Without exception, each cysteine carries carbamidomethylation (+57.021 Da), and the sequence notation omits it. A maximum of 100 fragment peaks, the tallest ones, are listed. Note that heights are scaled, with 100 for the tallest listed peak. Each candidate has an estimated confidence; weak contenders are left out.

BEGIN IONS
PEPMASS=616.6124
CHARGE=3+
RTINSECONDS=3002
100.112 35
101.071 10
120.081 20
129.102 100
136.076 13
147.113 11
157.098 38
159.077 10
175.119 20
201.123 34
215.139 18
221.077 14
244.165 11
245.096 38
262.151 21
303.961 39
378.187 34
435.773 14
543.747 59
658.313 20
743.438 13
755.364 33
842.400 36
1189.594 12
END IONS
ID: GSQGTSPFPM(+15.99)SPPSPDSR
Est. probability: 90%
PTMs: oxidation on M10
Elemental formula: C77H118N22O29S
Share of listed intensity explained: 39%
Cleavages seen: 6 of 17
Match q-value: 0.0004
Source protein: Liprin-beta-1 (Ppfibp1, Q8C8U0)
Residues: 525-542
Order taken from the database: G1-F8, P9-M10, P13-D16
Ion assignments: 101.071: Q immonium, 120.081: F immonium, 175.119: y1, 262.151: y2, 378.187: y7^2, 543.747: y10^2, 658.313: y6, 755.364: y7, 842.400: y8

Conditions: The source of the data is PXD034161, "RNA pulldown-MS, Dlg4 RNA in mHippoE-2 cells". Organism(s): Mus musculus. Sample details: strain: mHippoE-2; material: hippocampal cell line lysate; extract: RNA pulldown, streptavidin-agarose, biotin elution. Proteolysis was carried out with trypsin. Spectra were acquired on Q Exactive HF.